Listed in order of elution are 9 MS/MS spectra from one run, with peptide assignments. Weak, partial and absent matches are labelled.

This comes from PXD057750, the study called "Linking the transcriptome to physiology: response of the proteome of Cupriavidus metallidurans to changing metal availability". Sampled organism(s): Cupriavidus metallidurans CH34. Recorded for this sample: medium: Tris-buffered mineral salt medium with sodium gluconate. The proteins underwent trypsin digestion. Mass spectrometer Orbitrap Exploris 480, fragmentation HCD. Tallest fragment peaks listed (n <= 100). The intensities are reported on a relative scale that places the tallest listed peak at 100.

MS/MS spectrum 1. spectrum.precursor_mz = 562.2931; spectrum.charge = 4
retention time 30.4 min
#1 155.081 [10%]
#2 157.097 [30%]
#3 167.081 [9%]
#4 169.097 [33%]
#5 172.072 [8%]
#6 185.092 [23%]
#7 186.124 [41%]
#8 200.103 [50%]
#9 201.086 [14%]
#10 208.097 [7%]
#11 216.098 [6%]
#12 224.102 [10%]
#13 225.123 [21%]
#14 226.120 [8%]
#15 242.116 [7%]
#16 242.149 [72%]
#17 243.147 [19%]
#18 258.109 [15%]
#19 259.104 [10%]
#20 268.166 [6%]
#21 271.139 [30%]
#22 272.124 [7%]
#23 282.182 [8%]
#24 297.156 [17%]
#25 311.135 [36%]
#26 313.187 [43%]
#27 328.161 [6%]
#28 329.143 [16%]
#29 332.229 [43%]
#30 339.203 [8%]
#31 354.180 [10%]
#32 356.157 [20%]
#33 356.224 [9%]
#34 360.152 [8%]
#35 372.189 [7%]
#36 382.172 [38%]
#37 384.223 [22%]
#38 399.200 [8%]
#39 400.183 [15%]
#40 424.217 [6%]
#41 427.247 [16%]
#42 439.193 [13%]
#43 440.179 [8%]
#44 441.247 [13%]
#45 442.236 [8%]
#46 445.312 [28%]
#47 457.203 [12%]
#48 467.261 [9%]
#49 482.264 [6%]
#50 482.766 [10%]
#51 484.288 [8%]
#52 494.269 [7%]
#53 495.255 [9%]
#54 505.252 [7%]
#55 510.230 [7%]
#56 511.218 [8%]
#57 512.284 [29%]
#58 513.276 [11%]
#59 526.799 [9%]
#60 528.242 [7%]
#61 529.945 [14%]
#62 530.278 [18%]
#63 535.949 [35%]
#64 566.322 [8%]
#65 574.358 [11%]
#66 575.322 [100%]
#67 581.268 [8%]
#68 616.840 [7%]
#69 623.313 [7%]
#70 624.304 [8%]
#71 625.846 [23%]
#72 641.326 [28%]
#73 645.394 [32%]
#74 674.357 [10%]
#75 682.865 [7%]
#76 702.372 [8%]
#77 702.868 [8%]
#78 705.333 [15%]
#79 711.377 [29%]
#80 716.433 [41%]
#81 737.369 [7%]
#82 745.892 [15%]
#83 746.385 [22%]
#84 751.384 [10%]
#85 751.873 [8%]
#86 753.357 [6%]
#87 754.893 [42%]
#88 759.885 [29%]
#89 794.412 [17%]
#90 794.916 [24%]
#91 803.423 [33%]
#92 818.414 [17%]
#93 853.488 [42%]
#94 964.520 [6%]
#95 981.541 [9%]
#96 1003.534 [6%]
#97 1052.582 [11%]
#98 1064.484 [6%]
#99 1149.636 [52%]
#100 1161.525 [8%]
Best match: LQAAGAEPSGNTPAQHAAEIK[Carbamidomethyl]K - possible, 60% or LQAAGAEPSGNTPAQHAAEIKK[Carbamidomethyl] - unlikely, 15%
Positional isomers that this scan does not fully resolve.
Assigned peaks for the leading candidate: 157.097 -> internal PS-CO | 167.081 -> internal PS-H2O | 169.097 -> internal PA | 172.072 -> internal GN | 185.092 -> internal PS | 200.103 -> internal QA | 201.086 -> internal AE | 216.098 -> internal NT | 225.123 -> b2-NH3 | 242.149 -> b2 | 258.109 -> internal GAE | 259.104 -> internal SGN | 271.139 -> internal QAA | 272.124 -> internal AAE | 297.156 -> internal PAQ | 313.187 -> b3 | 328.161 -> internal QAAG | 329.143 -> internal AGAE | 332.229 -> y2 | 356.157 -> internal PSGN | 360.152 -> internal SGNT | 384.223 -> b4 | 424.217 -> b5-NH3 | 427.247 -> y7++ | 441.247 -> b5 | 445.312 -> y3 | 457.203 -> internal PSGNT | 482.766 -> y8-NH3++ | 484.288 -> a6 | 494.269 -> b6-H2O | 495.255 -> b6-NH3 | 505.252 -> internal PAQHA | 512.284 -> b6 | 526.799 -> y9++ | 535.949 -> y15+++ | 566.322 -> y10-H2O++ | 574.358 -> y4 | 575.322 -> y10++ | 616.840 -> y11-H2O++ | 623.313 -> b7-H2O | 624.304 -> b7-NH3 | 625.846 -> y11++ | 641.326 -> b7 | 645.394 -> y5 | 674.357 -> y12-NH3++ | 682.865 -> y12++ | 702.372 -> y13-H2O++ | 702.868 -> y13-NH3++ | 711.377 -> y13++ | 716.433 -> y6 | 745.892 -> y14-H2O++ | 746.385 -> y14-NH3++ | 754.893 -> y14++ | 794.412 -> y15-H2O++ | 794.916 -> y15-NH3++ | 803.423 -> y15++ | 853.488 -> y7 | 964.520 -> y8-NH3 | 981.541 -> y8 | 1052.582 -> y9 | 1149.636 -> y10

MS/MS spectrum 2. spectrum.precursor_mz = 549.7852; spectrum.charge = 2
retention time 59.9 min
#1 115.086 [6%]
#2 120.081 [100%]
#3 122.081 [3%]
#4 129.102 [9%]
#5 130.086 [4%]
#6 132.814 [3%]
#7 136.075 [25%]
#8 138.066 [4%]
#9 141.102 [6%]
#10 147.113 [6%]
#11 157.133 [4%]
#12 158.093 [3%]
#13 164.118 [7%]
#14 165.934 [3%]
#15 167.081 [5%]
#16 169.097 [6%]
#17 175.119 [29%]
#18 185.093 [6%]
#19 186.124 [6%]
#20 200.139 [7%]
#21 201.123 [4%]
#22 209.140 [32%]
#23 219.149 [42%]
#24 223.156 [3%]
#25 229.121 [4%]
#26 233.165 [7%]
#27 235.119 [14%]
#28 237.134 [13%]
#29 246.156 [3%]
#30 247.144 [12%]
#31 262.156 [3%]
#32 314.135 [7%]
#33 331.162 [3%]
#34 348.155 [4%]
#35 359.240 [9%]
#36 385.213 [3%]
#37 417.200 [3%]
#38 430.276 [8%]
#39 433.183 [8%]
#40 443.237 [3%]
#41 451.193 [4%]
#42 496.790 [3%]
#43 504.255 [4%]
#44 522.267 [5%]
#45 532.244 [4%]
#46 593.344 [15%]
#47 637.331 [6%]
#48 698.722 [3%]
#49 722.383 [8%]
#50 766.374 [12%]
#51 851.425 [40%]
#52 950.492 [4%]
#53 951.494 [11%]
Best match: FVEEYALAR selected as M+1 - confident, 99%
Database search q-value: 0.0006 | Source protein: 2-nitropropane dioxygenase, NPD (Rmet_3674, Q1LH30) | Order not fixed by the main ion series: none
Assigned peaks: 120.081 -> F immonium | 136.075 -> Y immonium | 158.093 -> y1-NH3 | 175.119 -> y1 | 219.149 -> a2 | 246.156 -> y2 | 247.144 -> b2 | 359.240 -> y3 | 430.276 -> y4 | 593.344 -> y5 | 722.383 -> y6 | 851.425 -> y7 | 950.492 -> y8 | 951.494 -> y8 13C

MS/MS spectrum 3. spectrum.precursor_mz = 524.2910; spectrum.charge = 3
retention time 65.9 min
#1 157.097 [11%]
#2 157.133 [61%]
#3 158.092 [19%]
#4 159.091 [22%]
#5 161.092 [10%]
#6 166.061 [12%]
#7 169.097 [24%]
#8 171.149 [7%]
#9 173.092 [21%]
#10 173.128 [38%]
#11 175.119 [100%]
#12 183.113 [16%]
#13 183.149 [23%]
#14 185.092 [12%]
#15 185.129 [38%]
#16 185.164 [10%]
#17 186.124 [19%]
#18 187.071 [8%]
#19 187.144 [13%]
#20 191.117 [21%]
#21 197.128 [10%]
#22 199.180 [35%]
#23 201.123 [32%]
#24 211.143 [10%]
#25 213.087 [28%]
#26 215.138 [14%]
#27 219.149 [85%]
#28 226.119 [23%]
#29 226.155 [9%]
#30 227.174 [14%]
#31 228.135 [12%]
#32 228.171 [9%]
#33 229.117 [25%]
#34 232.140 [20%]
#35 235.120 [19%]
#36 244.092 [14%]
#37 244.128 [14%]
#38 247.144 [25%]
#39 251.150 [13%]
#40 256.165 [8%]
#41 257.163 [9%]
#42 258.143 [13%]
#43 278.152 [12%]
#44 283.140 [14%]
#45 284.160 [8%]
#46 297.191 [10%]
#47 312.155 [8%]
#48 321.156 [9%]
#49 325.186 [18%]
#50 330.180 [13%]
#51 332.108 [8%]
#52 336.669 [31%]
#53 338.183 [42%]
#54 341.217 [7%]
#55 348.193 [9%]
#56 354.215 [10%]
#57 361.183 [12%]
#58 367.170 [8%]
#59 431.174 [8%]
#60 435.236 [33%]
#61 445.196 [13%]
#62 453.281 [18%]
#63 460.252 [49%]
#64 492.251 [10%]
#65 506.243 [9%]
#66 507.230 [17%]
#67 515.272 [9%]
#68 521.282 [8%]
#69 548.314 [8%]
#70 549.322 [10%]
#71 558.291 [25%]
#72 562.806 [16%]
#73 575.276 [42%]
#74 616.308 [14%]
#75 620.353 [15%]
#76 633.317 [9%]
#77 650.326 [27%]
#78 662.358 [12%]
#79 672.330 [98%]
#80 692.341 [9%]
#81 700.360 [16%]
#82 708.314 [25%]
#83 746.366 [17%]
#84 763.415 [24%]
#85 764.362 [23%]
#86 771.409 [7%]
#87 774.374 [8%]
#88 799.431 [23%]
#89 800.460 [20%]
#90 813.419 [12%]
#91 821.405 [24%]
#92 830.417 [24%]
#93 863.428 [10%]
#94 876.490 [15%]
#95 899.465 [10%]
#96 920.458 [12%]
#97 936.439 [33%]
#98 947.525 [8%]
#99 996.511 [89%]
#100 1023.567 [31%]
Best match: FVTVKPGAVPDVEGR - confident, 99%
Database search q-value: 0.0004 | Source protein: Protocatechuate (Dihydroxy benzoate) 3,4-dioxygenase, alpha subunit (pcaG, Q1LG44) | Order not fixed by the main ion series: F1-V2, G7-A8
Assigned peaks: 158.092 -> y1-NH3 | 175.119 -> y1 | 219.149 -> a2 | 226.119 -> internal PGA | 228.135 -> internal GAV | 232.140 -> y2 | 247.144 -> b2 | 312.155 -> internal VPD | 325.186 -> internal PGAV | 330.180 -> b3-H2O | 336.669 -> y6++ | 348.193 -> b3 | 354.215 -> internal KPGA | 361.183 -> y3 | 460.252 -> y4 | 562.806 -> y11++ | 575.276 -> y5 | 672.330 -> y6 | 800.460 -> b8 | 899.465 -> y9 | 996.511 -> y10

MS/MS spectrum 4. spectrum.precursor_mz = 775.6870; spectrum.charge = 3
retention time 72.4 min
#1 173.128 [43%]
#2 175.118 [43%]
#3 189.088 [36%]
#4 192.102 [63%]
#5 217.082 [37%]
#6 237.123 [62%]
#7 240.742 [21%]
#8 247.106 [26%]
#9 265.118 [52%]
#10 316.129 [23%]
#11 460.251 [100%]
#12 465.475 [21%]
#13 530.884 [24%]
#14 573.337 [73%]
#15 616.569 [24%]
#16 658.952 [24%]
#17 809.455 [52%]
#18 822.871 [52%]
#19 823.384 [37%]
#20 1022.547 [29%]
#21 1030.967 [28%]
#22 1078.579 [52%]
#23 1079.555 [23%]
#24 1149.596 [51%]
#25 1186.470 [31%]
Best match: YTSESLGDYC[Carbamidomethyl]AGPN[Deamidated]HVLPTSR - probable, 85%
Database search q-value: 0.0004 | Source protein: Histidinol dehydrogenase (hisD, Q1LIA6) | Order not fixed by the main ion series: Y1-T2, S3-L6, G7-C10, A11-N14, H15-V16, P18-S20
Assigned peaks: 175.118 -> y1 | 189.088 -> internal TS | 217.082 -> internal SE | 237.123 -> a2 | 247.106 -> b2-H2O | 265.118 -> b2 | 460.251 -> y4 | 573.337 -> y5 | 809.455 -> y7 | 822.871 -> y15++ | 1030.967 -> y19++ | 1149.596 -> y11

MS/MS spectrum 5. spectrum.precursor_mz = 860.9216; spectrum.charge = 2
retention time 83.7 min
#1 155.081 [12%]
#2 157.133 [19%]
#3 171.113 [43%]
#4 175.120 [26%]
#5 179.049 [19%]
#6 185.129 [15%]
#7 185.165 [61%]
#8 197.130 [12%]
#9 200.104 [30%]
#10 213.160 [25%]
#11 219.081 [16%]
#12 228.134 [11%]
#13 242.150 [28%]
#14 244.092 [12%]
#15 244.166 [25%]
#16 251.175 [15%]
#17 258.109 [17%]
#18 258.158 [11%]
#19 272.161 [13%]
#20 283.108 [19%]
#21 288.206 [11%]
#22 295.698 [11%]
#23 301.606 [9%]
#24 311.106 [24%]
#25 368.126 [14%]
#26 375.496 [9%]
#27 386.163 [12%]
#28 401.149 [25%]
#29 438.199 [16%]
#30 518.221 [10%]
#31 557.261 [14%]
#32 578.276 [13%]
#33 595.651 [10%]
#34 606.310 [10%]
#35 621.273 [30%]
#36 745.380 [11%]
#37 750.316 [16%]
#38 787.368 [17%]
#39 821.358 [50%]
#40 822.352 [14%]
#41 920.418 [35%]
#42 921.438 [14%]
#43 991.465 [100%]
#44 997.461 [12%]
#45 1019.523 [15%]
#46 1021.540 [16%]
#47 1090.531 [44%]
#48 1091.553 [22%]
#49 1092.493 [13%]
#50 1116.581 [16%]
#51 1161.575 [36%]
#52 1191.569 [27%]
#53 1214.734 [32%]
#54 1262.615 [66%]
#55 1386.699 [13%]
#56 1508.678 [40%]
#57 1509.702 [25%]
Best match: IVN[Deamidated]MTAVAVAEC[Carbamidomethyl]NATR - probable, 90%
Source protein: NADP-dependent fused malic enzyme oxidoreductase phosphotransacetylase (maeB, Q1LQ12) | Order not fixed by the main ion series: I1-V2, N3-M4, C12-T15
Assigned peaks: 171.113 -> internal AV | 175.120 -> y1 | 185.165 -> a2 | 213.160 -> b2 | 242.150 -> internal AVA | 258.158 -> y2-H2O | 272.161 -> internal TAV | 621.273 -> y5 | 750.316 -> y6 | 821.358 -> y7 | 920.418 -> y8 | 991.465 -> y9 | 1090.531 -> y10 | 1161.575 -> y11 | 1262.615 -> y12 | 1508.678 -> y14

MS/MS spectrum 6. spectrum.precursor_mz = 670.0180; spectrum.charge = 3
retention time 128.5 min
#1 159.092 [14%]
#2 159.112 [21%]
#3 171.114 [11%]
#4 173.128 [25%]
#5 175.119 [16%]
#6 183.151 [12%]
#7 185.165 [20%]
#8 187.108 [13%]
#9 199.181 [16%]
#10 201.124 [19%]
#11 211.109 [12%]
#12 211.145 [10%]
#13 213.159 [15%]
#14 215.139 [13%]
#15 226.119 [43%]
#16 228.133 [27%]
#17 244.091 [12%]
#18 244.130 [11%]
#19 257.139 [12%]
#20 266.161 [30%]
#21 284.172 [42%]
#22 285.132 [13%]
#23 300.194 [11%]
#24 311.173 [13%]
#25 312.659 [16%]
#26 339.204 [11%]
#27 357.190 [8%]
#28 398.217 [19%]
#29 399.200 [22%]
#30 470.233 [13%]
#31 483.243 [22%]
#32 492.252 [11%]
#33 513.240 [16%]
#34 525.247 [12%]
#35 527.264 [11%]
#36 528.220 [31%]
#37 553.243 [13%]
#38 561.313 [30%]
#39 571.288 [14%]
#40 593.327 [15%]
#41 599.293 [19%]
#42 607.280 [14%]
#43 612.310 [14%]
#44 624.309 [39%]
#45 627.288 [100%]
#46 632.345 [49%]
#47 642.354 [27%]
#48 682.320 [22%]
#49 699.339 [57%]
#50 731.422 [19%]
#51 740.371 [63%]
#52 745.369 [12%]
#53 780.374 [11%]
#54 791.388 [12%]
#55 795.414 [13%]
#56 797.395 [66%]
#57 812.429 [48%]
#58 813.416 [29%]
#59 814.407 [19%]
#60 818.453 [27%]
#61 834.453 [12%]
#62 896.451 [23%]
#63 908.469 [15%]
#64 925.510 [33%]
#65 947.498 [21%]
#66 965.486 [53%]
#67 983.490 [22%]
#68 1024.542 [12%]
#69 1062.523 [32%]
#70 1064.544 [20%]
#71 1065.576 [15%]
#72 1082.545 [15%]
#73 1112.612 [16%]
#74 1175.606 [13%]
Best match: HFDQVIGVSVLLSVDNHK selected as M+1 - likely, 70%
Assigned peaks: 159.112 -> internal VS-CO | 171.114 -> internal IG | 173.128 -> internal LS-CO | 185.165 -> internal VI-CO | 187.108 -> internal VS | 201.124 -> internal LS | 213.159 -> internal VI | 226.119 -> internal GVS-H2O | 228.133 -> internal QV | 244.091 -> internal DQ | 244.130 -> internal GVS | 257.139 -> a2 | 266.161 -> y2-H2O | 284.172 -> y2 | 285.132 -> b2 | 398.217 -> y3 | 399.200 -> b7++ | 483.243 -> b9-H2O++ | 492.252 -> b9++ | 513.240 -> y4 | 528.220 -> b4 | 599.293 -> a5 | 612.310 -> y5 | 627.288 -> b5 | 682.320 -> y6-NH3 | 699.339 -> y6 | 731.422 -> y14-H2O++ | 740.371 -> b6 | 780.374 -> b7-NH3 | 797.395 -> b7 | 812.429 -> y7 | 896.451 -> b8 | 908.469 -> y8-NH3 | 925.510 -> y8 | 965.486 -> b9-H2O | 983.490 -> b9 | 1064.544 -> b10-H2O | 1082.545 -> b10

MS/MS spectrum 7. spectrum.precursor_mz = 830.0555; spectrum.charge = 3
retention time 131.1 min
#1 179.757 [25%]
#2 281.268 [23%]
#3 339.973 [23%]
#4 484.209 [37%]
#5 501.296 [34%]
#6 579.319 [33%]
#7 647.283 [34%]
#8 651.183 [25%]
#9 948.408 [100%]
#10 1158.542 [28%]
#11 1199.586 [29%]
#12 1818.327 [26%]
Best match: RDPDYVSDPLMNDYLN[Deamidated]ALGYR - possible, 60% or RDPDYVSDPLMN[Deamidated]DYLNALGYR - unlikely, 25%
Source protein: Zinc metalloprotease, peptidase family M48 (Rmet_0487, Q1LR53)
Assigned peaks for the leading candidate: 484.209 -> b4 | 579.319 -> y5 | 647.283 -> b5 | 948.408 -> b8 | 1158.542 -> b10 | 1199.586 -> y10

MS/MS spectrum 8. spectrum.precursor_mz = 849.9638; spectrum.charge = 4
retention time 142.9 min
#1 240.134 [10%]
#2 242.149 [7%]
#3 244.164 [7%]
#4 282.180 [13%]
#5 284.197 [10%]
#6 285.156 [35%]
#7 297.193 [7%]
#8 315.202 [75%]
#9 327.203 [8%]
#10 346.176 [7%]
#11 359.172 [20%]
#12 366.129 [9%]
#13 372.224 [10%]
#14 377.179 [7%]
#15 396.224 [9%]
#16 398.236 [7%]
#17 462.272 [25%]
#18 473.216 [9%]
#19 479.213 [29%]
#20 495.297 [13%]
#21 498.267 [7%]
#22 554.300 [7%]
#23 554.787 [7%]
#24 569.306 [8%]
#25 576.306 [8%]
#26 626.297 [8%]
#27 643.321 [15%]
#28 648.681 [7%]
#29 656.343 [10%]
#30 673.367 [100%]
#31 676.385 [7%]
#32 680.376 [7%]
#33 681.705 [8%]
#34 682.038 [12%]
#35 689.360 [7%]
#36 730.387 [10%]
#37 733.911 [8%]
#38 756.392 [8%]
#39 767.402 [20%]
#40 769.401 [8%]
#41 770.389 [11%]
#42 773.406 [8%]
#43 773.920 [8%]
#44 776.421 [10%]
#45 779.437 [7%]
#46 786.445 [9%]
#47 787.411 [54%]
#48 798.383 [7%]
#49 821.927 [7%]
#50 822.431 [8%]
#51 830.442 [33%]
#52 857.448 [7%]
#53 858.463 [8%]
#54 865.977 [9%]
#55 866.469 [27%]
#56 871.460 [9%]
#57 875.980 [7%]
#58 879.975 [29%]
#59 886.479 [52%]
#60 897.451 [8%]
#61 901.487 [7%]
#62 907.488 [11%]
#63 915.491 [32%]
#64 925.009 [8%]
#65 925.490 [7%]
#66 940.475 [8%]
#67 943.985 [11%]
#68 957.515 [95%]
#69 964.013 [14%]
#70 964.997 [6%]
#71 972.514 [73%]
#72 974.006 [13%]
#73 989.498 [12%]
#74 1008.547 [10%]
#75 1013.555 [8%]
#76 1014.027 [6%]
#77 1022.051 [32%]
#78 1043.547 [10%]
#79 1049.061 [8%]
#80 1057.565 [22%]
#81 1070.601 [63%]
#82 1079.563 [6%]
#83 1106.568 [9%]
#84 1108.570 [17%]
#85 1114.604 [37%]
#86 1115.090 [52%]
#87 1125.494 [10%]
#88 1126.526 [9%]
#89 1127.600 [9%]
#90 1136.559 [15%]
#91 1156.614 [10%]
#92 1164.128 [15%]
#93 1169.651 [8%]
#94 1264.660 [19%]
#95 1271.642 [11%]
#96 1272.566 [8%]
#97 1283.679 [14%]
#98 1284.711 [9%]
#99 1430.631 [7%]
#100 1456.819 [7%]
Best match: LSYDPIK[Carbamidomethyl]DFKPIANVANVANVIAVNPNFPAK - likely, 70%
Assigned peaks: 282.180 -> internal PIA | 284.197 -> internal VIA | 285.156 -> internal ANV | 297.193 -> y3-H2O | 315.202 -> y3 | 327.203 -> internal NVI | 346.176 -> b3-H2O | 359.172 -> internal PNF | 366.129 -> internal SYD | 396.224 -> internal PIAN | 462.272 -> y4 | 473.216 -> internal NPNF | 479.213 -> b4 | 495.297 -> internal PIANV | 576.306 -> y5 | 648.681 -> b17+++ | 656.343 -> y6-NH3 | 673.367 -> y6 | 681.705 -> b18+++ | 682.038 -> b18+++ 13C | 689.360 -> b6 | 770.389 -> y7-NH3 | 776.421 -> b21+++ | 787.411 -> y7 | 821.927 -> b14-NH3++ | 822.431 -> b14-NH3++ 13C | 830.442 -> b14++ | 857.448 -> b7-NH3 | 871.460 -> b15-NH3++ | 879.975 -> b15++ | 886.479 -> y8 | 915.491 -> b16++ | 940.475 -> y9-NH3 | 957.515 -> y9 | 964.013 -> b17-NH3++ | 972.514 -> b17++ | 989.498 -> b8 | 1022.051 -> b18++ | 1049.061 -> b19-NH3++ | 1057.565 -> b19++ | 1070.601 -> y10 | 1108.570 -> a9 | 1114.604 -> b20++ | 1136.559 -> b9 | 1164.128 -> b21++ | 1169.651 -> y11 | 1264.660 -> b10

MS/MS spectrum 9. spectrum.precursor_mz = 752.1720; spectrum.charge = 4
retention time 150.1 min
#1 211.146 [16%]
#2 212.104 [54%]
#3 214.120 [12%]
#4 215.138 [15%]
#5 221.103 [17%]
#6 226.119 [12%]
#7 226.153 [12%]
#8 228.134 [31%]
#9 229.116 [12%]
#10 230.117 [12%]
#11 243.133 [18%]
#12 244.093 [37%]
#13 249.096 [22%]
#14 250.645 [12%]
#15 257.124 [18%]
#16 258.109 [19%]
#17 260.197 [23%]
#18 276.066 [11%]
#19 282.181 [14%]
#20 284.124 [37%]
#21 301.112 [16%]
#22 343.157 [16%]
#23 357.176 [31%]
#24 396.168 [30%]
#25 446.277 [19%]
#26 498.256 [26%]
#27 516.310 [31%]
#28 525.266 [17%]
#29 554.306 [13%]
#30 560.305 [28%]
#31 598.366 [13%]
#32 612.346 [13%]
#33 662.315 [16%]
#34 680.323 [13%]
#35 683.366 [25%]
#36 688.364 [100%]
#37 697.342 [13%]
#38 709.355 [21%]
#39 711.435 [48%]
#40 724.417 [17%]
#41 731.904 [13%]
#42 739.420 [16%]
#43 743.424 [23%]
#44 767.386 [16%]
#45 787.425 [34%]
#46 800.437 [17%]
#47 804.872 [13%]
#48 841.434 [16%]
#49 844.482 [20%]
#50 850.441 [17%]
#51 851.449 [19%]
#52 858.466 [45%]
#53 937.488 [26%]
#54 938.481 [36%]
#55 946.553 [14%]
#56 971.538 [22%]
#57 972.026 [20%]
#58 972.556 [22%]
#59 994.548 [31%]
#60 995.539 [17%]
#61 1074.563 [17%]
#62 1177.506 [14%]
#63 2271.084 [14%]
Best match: LKVEQIPADIGAEITLDQVLAVGAGDQIK selected as M+1 - probable, 90%
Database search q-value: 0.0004 | Source protein: Large ribosomal subunit protein bL21 (rplU, Q1LIP8) | Order not fixed by the main ion series: L1-Q5, P7-D9, I10-I14, T15-V19, G23-A24, G25-Q27, I28-K29
Assigned peaks: 228.134 -> internal AVG | 244.093 -> internal AGD | 258.109 -> internal GAE | 260.197 -> y2 | 282.181 -> internal IPA | 284.124 -> internal PAD | 301.112 -> internal GDQ | 357.176 -> internal VEQ | 525.266 -> internal PADIGA | 560.305 -> y5 | 598.366 -> b5 | 688.364 -> y7 | 711.435 -> b6 | 739.420 -> b14++ | 787.425 -> y8 | 841.434 -> y9-NH3 | 858.466 -> y9 | 971.538 -> y10 | 994.548 -> b9